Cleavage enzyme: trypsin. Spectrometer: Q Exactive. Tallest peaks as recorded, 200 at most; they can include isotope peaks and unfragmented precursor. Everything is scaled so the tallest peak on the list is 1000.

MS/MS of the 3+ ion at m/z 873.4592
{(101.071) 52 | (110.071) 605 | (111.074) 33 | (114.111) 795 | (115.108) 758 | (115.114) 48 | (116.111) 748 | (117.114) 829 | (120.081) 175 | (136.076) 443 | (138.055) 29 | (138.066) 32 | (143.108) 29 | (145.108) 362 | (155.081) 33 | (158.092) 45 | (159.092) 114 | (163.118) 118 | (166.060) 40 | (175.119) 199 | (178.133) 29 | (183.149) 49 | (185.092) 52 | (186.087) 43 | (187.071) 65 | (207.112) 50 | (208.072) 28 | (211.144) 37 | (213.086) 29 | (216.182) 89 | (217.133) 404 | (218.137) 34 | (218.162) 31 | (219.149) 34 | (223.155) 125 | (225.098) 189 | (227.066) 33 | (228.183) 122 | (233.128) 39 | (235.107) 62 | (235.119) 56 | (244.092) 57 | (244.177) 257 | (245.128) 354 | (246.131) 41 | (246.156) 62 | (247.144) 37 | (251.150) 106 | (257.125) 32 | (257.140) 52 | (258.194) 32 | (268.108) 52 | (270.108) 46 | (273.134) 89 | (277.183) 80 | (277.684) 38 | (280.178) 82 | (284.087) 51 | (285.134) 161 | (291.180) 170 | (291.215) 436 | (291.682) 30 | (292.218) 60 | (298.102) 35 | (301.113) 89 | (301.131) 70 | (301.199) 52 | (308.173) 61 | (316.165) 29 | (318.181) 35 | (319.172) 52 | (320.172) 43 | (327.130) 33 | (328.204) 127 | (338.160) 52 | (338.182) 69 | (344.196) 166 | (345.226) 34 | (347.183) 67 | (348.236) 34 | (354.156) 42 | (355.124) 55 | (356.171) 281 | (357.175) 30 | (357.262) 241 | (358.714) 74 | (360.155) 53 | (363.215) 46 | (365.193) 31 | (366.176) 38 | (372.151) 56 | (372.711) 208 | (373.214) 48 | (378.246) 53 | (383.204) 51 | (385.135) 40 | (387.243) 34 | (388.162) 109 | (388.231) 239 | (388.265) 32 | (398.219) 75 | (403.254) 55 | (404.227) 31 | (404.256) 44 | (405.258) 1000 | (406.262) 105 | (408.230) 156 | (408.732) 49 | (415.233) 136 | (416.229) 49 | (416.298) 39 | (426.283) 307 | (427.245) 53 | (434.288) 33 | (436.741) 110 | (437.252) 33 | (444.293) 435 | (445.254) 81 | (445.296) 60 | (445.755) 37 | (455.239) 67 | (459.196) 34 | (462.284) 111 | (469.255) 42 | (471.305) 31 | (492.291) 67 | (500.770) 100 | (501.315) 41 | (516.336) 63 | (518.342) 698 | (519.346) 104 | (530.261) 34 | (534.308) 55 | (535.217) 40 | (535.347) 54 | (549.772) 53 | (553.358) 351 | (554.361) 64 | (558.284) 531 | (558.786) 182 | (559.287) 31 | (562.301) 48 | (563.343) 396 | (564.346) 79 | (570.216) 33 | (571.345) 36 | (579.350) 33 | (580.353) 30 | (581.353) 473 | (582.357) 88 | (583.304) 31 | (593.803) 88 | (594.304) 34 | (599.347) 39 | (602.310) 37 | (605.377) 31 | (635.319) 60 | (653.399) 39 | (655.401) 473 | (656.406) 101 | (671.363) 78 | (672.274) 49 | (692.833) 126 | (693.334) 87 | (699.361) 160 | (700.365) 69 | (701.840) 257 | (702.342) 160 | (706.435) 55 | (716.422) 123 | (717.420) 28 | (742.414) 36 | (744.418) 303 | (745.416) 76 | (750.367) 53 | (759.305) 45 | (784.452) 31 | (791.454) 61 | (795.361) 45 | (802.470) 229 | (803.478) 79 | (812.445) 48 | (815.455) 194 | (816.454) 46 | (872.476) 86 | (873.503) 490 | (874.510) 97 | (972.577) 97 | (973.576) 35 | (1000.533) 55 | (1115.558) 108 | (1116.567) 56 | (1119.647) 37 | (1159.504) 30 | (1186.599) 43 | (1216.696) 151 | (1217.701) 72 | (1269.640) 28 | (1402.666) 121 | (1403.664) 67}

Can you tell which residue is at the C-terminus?
Lysine, written K.

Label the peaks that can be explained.
101.071 (immonium Q), 110.071 (immonium H), 111.074 (immonium H isotope), 114.111 (tag reporter), 115.108 (tag reporter), 115.114 (tag reporter), 116.111 (tag reporter), 117.114 (tag reporter), 120.081 (immonium F), 136.076 (immonium Y), 145.108 (cleaved tag), 158.092 (int(GQ-28)), 185.092 (int(DP-28)), 186.087 (int(GQ)), 187.071 (int(DA)), 207.112 (int(YA-28)), 213.086 (int(DP)), 216.182 (a1), 217.133 (int(PF-28)), 218.137 (int(PF-28) isotope), 219.149 (int(FV-28)), 223.155 (int(HI-28)), 225.098 (int(SH)), 235.107 (int(YA)), 244.092 (int(QD)), 244.177 (b1), 245.128 (int(PF)), 246.131 (int(PF) isotope), 247.144 (int(FV)), 251.150 (int(HI)), 257.125 (int(AGQ)), 257.140 (int(FH-28)), 273.134 (int(HY-28)), 285.134 (int(FH)), 291.180 (b4^2), 291.215 (y1), 291.682 (b4^2 isotope), 292.218 (y1 isotope), 301.113 (int(GQD)), 301.131 (int(HY)), 318.181 (int(FVA)), 320.172 (int(ISH-18)), 328.204 (y4^2), 338.182 (int(ISH)), 344.196 (int(PFV)), 356.171 (int(AFH)), 357.175 (int(AFH) isotope), 357.262 (b2), 360.155 (int(DPF)), 365.193 (int(HIN)), 372.151 (int(AGQD)), 372.711 (b5^2), 373.214 (b5^2 isotope), 388.162 (int(SHY)), 388.231 (y2-17), 398.219 (int(FHI)), 405.258 (y2), 406.262 (y2 isotope), 408.230 (b6^2), 408.732 (b6^2 isotope), 415.233 (int(PFVA)), 416.298 (a3), 426.283 (b3-18), 436.741 (b7^2), 437.252 (y6^2), 444.293 (b3), 445.296 (b3 isotope), 455.239 (int(VAFH)), 459.196 (int(SHYA)), 469.255 (int(AFHI)), 500.770 (b8^2), 501.315 (y3-17), 518.342 (y3), 519.346 (y3 isotope), 549.772 (b9-17^2), 553.358 (a4), 554.361 (a4 isotope), 558.284 (b9^2), 558.786 (b9^2 isotope), 559.287 (b9^2 2nd isotope), 562.301 (int(PFVAF)), 563.343 (b4-18), 564.346 (b4-18 isotope), 581.353 (b4), 582.357 (b4 isotope), 593.803 (b10^2), 594.304 (b10^2 isotope), 635.319 (b11-18^2), 655.401 (y4), 656.406 (y4 isotope), 692.833 (b12-18^2), 693.334 (b12-18^2 isotope), 699.361 (int(PFVAFH)), 700.365 (int(PFVAFH) isotope), 701.840 (b12^2), 702.342 (b12^2 isotope), 716.422 (a5), 717.420 (a5 isotope), 744.418 (b5), 745.416 (b5 isotope), 750.367 (b13^2), 802.470 (y5), 803.478 (y5 isotope), 815.455 (b6), 816.454 (b6 isotope), 972.577 (y7), 973.576 (y7 isotope), 1000.533 (b8), 1115.558 (b9), 1116.567 (b9 isotope), 1119.647 (y8), 1186.599 (b10), 1216.696 (y9), 1217.701 (y9 isotope), 1269.640 (b11-18), 1402.666 (b12), 1403.664 (b12 isotope)

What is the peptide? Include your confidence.
(+144.10)-VISHYAGQDATDPFVAFHINK(+144.10)
Estimated confidence: 99%

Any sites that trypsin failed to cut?
Zero.

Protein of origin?
Acyl-CoA (8-3)-desaturase (Fads1, Q920L1), residues 61 to 81.

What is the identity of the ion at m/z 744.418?
For m/z 744.418, the assignment is b5: the first 5 residues (VISHY), charge 1+.

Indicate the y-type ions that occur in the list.
y1, y2, y3, y4, y5, y6, y7, y8 and y9.